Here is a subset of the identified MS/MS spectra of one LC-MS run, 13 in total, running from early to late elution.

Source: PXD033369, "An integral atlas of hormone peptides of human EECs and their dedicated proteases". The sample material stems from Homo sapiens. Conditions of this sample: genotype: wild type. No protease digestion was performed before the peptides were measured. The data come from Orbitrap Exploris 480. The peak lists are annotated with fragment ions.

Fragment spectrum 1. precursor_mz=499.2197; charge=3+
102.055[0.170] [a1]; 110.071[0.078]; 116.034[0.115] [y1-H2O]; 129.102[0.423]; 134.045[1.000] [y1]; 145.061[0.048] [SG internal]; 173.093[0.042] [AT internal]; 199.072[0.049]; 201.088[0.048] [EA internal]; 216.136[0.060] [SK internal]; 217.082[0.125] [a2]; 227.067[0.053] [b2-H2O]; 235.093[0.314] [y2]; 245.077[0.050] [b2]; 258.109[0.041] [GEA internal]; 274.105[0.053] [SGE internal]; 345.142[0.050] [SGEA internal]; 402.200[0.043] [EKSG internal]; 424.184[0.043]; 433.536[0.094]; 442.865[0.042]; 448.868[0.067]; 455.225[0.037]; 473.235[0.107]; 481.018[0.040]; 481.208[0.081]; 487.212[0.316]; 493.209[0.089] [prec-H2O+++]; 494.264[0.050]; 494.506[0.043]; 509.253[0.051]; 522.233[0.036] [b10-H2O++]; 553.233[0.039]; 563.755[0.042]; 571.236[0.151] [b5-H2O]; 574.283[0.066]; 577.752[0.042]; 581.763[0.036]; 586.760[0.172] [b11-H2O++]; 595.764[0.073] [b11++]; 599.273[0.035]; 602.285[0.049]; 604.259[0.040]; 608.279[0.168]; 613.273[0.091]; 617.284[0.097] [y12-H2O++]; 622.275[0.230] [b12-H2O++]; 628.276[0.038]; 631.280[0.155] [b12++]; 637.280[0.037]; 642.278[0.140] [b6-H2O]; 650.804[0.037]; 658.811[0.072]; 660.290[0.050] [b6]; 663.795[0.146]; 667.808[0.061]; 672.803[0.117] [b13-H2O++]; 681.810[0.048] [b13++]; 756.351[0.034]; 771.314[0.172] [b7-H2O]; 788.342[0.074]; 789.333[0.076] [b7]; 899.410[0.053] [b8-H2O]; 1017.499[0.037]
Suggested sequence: EDSKEAEKSGEATD
Reliability: very likely, 90%
Calculated mass: 1494.6322 Da | Precursor error: +3.4 ppm | Protein match: Chromogranin-A (CHGA, P10645) | Protein's organism: Homo sapiens

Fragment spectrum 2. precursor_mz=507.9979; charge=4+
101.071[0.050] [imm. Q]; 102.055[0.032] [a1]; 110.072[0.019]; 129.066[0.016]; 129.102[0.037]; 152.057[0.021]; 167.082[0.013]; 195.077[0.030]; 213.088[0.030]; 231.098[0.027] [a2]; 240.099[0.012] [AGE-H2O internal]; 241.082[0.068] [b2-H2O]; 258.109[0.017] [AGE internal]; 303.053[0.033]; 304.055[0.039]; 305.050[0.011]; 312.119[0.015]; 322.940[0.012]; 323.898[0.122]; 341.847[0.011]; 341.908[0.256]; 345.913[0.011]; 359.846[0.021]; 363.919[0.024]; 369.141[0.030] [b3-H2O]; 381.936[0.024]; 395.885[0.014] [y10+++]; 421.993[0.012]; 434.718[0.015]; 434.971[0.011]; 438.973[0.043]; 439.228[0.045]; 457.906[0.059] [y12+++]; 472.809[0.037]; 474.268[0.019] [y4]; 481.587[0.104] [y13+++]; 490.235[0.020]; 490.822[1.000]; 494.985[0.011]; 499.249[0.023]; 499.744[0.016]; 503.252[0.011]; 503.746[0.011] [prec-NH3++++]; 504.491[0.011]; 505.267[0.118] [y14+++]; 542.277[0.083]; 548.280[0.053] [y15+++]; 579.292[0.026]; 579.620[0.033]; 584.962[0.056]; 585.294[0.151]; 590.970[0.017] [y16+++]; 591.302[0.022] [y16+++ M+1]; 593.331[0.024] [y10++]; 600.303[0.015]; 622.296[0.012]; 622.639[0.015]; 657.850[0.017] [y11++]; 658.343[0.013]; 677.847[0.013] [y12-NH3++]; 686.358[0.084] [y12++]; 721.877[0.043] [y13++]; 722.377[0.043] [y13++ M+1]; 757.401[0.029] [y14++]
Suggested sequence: EEQEAAGEGRNQQKLRGE
Reliability: very likely, 90%
Calculated mass: 2027.9621 Da | Precursor error: +0.2 ppm | Protein match: Golgi membrane protein 1 (GOLM1, Q8NBJ4) | Protein's organism: Homo sapiens

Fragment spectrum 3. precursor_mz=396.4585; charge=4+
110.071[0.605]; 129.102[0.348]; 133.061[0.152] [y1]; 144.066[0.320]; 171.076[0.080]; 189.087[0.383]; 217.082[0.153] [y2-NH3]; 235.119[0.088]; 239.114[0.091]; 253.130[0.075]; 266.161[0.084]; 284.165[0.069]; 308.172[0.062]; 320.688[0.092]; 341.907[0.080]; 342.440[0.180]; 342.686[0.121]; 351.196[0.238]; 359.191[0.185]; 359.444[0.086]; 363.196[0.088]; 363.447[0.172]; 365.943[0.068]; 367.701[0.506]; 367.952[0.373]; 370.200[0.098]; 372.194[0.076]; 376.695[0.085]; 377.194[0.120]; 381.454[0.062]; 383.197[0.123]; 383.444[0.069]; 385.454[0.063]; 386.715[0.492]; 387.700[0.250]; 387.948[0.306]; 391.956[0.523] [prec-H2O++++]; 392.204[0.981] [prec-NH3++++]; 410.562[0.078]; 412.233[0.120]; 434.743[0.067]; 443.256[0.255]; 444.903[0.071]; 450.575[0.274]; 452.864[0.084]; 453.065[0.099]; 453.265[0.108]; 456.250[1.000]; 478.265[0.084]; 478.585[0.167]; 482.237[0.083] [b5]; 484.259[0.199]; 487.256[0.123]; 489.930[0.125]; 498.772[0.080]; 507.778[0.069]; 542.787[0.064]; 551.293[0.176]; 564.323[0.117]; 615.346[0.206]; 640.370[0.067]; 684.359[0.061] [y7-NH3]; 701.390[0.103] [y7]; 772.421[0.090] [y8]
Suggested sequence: GAPQQLSEASVALPTN
Reliability: very likely, 90%
Calculated mass: 1581.7999 Da | Precursor error: +3.2 ppm | Protein match: Intestine-specific homeobox (ISX, Q2M1V0) | Protein's organism: Homo sapiens

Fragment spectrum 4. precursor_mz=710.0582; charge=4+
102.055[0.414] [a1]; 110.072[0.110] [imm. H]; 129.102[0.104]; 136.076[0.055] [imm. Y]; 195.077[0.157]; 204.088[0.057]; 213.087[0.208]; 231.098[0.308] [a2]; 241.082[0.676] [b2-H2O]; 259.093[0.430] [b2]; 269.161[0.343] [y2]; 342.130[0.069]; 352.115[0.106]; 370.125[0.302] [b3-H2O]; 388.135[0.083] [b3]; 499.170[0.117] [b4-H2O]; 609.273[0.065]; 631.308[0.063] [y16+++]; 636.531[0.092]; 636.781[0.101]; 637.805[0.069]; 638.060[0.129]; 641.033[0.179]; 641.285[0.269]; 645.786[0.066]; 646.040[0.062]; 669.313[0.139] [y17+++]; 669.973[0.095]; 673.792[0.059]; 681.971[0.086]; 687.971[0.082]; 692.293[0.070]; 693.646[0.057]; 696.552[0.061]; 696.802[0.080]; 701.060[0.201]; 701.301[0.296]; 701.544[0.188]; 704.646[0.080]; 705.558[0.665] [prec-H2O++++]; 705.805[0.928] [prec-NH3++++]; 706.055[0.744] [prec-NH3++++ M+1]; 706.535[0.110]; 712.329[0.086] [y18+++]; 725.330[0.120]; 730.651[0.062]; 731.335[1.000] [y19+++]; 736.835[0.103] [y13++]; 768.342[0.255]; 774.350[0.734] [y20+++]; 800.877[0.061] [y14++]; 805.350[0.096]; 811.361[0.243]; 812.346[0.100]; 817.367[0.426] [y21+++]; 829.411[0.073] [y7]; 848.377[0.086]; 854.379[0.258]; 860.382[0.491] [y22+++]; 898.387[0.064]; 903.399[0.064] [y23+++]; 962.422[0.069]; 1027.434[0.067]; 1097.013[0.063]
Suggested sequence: EEEEEGENYQKGERGEDSSEEKHL
Reliability: near certain, 99%
Calculated mass: 2836.1907 Da | Precursor error: +4.6 ppm | Protein match: Secretogranin-1 (CHGB, P05060) | Protein's organism: Homo sapiens

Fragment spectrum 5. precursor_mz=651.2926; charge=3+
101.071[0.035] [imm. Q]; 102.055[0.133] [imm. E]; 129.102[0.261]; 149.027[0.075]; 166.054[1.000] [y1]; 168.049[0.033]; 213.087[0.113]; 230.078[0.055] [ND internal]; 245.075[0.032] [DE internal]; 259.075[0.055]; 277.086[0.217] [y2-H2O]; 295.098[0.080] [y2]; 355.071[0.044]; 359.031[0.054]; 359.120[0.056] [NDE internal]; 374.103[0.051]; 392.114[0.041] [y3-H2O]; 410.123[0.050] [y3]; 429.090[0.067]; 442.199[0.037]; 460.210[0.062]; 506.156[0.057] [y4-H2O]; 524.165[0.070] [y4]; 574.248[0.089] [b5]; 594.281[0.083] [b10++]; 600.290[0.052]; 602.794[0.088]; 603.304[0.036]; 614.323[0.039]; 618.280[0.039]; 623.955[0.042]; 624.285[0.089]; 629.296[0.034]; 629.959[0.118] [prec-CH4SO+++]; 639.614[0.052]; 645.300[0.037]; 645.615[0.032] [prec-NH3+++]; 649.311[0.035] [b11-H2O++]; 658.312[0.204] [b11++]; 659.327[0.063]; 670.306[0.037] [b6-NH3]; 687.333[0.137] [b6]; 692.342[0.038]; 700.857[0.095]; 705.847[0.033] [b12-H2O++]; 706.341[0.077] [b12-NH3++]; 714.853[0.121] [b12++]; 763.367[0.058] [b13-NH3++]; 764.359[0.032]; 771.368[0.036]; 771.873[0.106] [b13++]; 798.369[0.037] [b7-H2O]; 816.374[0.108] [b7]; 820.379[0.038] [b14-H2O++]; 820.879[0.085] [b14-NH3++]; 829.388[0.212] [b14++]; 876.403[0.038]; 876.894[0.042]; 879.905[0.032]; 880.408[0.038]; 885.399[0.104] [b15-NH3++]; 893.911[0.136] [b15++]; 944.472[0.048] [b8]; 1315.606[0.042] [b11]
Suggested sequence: DSKENIEKNEQINDEM(ox)
Reliability: near certain, 99%
Calculated mass: 1950.8477 Da | Precursor error: +4.3 ppm | Protein match: Secretogranin-2 (SCG2, P13521) | Protein's organism: Homo sapiens

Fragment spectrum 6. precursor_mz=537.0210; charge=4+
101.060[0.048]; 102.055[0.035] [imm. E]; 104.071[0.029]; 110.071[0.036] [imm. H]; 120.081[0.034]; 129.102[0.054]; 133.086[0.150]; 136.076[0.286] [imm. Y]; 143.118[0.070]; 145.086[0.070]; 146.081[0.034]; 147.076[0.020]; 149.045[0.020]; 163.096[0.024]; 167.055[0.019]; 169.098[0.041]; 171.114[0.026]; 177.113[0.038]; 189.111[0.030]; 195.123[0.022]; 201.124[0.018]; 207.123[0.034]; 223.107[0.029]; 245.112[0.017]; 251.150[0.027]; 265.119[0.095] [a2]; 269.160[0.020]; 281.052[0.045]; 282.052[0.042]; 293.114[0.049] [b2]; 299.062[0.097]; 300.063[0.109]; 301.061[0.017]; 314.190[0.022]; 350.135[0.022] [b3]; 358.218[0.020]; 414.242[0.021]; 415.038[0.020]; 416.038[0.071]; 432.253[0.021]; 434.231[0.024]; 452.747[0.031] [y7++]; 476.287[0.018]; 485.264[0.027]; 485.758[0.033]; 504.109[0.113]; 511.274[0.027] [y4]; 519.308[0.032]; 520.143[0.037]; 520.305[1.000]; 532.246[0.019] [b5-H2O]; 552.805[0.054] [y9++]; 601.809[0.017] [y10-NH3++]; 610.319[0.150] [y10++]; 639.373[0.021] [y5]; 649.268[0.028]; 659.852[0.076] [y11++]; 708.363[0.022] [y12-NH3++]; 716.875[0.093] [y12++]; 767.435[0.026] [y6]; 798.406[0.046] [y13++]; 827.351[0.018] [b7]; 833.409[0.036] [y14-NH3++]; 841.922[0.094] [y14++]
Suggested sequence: YEGLSYNVDSLHQKHQRA
Reliability: near certain, 99%
Calculated mass: 2144.0399 Da | Precursor error: +7.0 ppm | Protein match: Disintegrin and metalloproteinase domain-containing protein 10 (ADAM10, O14672) | Protein's organism: Homo sapiens

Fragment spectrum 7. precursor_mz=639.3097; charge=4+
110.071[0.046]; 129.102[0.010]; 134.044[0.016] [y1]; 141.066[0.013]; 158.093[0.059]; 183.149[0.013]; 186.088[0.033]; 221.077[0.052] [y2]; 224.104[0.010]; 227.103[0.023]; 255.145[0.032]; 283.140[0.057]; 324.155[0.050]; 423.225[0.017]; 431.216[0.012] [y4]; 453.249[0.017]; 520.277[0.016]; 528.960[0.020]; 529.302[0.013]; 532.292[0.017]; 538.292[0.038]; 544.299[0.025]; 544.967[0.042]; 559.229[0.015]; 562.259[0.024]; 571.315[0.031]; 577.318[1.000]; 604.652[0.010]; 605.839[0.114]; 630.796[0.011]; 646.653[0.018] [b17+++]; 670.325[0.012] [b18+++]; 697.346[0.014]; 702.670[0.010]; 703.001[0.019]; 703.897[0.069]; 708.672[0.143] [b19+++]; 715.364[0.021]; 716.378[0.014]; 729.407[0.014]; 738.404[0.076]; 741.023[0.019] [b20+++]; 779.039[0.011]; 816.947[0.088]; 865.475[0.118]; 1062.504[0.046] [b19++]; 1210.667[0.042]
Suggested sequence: RSLQDTEEKSRSFSASQADPLSD
Reliability: very likely, 90%
Calculated mass: 2553.1943 Da | Precursor error: +6.0 ppm | Protein match: Pro-glucagon (GCG, P01275) | Protein's organism: Homo sapiens

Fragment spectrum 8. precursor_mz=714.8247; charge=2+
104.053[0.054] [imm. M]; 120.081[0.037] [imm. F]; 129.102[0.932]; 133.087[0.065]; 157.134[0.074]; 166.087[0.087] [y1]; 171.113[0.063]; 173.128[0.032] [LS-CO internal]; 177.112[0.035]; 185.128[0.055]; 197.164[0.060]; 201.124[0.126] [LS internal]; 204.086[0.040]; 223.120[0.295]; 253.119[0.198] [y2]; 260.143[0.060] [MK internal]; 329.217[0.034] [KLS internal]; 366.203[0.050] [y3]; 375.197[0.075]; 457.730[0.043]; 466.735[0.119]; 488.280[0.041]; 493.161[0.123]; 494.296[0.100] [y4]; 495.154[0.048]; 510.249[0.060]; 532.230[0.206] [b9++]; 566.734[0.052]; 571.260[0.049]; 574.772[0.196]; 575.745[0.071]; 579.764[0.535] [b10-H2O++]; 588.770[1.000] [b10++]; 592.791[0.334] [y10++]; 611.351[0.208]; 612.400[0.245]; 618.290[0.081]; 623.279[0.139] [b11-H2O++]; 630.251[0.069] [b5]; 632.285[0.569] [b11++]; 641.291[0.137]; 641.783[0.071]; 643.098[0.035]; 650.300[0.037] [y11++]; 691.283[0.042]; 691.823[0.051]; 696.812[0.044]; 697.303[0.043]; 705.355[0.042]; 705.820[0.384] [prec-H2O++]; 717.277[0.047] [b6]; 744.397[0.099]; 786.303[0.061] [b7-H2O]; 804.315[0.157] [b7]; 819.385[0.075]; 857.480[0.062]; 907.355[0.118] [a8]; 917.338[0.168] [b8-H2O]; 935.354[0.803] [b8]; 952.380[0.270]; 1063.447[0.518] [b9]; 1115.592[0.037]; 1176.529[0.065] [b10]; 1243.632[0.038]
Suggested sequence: EDNRDSSMKLSF
Reliability: near certain, 99%
Calculated mass: 1427.6351 Da | Precursor error: -0.2 ppm | Protein match: Chromogranin-A (CHGA, P10645) | Protein's organism: Homo sapiens

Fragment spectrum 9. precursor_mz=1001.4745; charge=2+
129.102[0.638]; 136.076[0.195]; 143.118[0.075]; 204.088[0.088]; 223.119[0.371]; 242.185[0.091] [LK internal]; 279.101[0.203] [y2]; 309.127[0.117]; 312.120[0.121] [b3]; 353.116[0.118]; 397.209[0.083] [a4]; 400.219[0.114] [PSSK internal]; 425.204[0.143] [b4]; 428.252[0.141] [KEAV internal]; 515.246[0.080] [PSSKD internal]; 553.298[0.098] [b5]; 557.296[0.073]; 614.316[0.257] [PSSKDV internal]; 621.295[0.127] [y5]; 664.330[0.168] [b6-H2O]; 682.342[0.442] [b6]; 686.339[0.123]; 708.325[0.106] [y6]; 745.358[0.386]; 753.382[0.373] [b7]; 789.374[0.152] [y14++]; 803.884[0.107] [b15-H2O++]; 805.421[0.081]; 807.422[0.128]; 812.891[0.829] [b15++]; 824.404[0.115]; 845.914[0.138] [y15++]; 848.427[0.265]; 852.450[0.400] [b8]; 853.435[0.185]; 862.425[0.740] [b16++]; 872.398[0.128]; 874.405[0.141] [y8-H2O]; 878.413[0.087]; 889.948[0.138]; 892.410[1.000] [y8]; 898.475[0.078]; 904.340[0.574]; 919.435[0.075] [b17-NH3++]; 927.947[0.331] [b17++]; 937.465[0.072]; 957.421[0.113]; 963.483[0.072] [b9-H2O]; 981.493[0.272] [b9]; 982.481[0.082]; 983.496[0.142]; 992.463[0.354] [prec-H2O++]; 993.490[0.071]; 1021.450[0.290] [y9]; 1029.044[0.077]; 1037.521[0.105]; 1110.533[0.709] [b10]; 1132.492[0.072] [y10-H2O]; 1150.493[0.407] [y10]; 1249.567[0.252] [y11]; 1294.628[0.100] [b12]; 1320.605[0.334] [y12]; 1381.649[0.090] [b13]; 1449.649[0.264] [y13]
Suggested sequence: (pyro)-QAELKEAVEEPSSKDVME
Reliability: near certain, 99%
Calculated mass: 2000.9249 Da | Precursor error: +4.8 ppm | Protein match: Chromogranin-A (CHGA, P10645) | Protein's organism: Homo sapiens

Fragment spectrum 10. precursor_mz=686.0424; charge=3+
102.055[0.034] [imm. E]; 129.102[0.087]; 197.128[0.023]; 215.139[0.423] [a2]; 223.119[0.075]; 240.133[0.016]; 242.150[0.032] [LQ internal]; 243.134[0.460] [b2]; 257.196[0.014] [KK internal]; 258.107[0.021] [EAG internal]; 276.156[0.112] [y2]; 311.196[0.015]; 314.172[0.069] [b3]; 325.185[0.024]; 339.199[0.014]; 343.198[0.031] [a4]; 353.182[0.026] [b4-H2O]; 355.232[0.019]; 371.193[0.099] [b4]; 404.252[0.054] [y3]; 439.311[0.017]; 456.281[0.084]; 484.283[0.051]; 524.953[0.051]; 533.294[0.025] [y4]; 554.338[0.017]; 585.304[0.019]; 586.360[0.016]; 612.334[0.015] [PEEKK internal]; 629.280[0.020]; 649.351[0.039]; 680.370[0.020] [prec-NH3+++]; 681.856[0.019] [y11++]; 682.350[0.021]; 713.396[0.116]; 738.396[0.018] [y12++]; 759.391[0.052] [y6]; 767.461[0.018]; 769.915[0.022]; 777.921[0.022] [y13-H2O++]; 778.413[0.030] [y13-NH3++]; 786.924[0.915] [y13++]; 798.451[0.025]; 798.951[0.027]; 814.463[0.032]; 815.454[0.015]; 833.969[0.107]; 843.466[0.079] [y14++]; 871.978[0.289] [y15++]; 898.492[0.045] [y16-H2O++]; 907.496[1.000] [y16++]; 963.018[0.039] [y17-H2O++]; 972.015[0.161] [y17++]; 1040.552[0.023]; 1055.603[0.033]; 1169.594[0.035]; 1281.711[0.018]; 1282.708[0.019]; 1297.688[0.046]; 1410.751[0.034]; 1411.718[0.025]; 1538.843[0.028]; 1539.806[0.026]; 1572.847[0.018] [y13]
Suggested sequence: LEAGLPLQVRGYPEEKKE
Reliability: near certain, 99%
Calculated mass: 2055.1001 Da | Precursor error: +2.6 ppm | Protein match: Chromogranin-A (CHGA, P10645) | Protein's organism: Homo sapiens

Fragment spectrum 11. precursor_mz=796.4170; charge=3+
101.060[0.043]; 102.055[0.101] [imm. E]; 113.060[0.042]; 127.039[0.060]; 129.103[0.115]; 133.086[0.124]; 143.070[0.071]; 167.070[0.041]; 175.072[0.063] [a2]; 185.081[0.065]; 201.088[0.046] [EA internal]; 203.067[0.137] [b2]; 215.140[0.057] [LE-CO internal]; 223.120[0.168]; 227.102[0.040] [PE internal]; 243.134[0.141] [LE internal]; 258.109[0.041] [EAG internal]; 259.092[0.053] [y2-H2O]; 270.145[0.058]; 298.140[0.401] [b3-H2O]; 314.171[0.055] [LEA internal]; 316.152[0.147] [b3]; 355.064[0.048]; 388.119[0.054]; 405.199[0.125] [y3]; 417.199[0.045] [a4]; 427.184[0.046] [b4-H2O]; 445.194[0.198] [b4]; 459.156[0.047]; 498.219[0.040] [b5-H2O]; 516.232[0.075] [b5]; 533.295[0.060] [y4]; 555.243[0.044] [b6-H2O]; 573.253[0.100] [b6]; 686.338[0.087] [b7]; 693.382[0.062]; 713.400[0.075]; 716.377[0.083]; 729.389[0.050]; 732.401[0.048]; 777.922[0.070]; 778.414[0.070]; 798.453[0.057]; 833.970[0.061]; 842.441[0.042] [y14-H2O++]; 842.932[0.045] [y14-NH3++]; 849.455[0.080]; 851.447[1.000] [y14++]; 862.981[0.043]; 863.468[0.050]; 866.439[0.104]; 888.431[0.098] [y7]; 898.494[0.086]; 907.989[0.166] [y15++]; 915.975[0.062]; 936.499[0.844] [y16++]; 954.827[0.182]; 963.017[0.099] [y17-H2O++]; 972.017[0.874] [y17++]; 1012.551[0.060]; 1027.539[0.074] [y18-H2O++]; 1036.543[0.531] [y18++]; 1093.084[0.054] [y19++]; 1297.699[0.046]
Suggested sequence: DSLEAGLPLQVRGYPEEKKEE
Reliability: very likely, 90%
Calculated mass: 2386.2016 Da | Precursor error: +11.5 ppm | Protein match: Chromogranin-A (CHGA, P10645) | Protein's organism: Homo sapiens

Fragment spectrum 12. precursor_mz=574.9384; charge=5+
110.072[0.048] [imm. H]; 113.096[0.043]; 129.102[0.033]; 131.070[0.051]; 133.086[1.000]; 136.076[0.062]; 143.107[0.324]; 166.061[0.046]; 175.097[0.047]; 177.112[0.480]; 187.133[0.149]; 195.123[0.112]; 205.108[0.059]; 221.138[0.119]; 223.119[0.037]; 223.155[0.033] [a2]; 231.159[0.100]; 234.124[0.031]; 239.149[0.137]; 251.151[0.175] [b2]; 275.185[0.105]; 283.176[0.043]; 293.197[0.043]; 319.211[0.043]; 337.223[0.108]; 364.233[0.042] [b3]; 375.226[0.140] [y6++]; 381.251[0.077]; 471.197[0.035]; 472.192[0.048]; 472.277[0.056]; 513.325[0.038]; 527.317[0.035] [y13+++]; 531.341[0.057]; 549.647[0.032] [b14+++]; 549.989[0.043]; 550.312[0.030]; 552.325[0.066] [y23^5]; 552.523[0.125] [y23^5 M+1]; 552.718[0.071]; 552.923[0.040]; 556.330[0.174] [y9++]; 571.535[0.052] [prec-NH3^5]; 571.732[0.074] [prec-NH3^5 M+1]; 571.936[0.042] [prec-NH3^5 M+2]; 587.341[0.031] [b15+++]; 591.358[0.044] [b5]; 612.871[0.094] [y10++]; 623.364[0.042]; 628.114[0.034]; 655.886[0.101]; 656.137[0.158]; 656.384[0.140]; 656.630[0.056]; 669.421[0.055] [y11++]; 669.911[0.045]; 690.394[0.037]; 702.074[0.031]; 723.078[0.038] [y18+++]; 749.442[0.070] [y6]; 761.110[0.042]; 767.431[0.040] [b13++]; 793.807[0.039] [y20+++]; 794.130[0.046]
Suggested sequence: LHLQVLSTRNENKLLPKHPHLVRQ
Reliability: very likely, 90%
Calculated mass: 2869.6515 Da | Precursor error: +1.4 ppm | Protein match: Desmoglein-2 (DSG2, Q14126) | Protein's organism: Homo sapiens

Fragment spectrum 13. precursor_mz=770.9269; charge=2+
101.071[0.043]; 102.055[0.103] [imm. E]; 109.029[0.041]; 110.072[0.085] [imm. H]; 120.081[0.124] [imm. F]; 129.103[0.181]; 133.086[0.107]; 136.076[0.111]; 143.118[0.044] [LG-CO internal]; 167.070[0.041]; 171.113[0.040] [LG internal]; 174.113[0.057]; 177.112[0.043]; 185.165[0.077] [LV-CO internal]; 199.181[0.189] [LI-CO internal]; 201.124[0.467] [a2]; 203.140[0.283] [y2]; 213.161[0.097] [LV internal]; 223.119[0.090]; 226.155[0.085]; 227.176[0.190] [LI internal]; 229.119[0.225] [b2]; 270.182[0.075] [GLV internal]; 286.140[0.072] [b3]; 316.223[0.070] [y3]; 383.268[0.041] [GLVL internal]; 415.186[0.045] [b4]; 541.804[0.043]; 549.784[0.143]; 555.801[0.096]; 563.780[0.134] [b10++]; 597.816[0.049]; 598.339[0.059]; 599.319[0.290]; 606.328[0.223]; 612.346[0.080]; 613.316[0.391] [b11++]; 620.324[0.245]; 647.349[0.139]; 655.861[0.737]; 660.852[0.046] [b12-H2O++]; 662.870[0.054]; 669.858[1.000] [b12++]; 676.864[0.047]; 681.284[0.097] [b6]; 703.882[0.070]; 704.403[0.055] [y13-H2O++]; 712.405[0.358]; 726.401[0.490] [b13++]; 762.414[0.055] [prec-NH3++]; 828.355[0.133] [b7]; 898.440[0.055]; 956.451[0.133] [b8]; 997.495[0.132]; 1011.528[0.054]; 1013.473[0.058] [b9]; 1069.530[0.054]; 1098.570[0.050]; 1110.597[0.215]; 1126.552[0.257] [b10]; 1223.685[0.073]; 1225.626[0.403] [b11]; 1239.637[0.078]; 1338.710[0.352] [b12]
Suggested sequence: DLGEEHFKGLVLIA
Reliability: near certain, 99%
Calculated mass: 1539.8297 Da | Precursor error: +6.2 ppm | Protein match: Albumin (ALB, P02769) | Protein's organism: Bos taurus